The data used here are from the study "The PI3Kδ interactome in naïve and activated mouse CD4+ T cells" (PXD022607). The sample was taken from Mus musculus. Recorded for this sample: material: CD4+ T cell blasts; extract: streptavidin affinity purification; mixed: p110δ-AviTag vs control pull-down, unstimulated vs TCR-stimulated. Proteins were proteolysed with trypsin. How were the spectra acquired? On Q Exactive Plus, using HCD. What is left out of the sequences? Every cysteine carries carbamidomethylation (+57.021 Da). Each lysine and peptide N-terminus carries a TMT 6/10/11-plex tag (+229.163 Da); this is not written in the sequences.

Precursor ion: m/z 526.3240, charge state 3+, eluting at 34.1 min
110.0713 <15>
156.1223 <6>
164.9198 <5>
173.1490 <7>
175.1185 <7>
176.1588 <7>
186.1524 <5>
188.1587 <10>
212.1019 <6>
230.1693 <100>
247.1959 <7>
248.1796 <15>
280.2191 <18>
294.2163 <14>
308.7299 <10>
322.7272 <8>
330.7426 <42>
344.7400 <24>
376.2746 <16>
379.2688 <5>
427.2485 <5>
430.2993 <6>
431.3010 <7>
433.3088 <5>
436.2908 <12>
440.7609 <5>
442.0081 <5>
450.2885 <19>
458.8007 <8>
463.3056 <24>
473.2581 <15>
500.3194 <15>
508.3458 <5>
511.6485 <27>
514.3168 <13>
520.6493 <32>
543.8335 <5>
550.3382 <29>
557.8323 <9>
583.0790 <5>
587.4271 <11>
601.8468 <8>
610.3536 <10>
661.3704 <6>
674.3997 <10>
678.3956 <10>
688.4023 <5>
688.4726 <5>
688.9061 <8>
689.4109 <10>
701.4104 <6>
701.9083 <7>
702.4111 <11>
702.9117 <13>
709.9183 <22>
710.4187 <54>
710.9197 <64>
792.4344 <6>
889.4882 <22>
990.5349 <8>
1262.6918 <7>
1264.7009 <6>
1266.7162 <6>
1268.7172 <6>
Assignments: 230.1693 intact tag | 294.2163 b1++ | 344.7400 b2++ | 376.2746 y1+ | 450.2885 b4++ | 463.3056 y2+ | 514.3168 b5++ | 520.6493 parent-NH3+++ | 550.3382 y3+ | 557.8323 b6++ | 587.4271 b1+ | 661.3704 y4-NH3+ | 678.3956 y4+ | 688.4726 b2+ | 792.4344 y5+ | 889.4882 y6+ | 990.5349 y7+
Ranked matches:
* KTPNQSSK (confidence 0.99)
PTMs: only the fixed ones
Chemical formula: C60[13C]12H124N15[15N]3O20
Mass error: -3.2 ppm
Explained intensity: 39%
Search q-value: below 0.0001
Species: Mus musculus
Observed mass: 1575.950 Da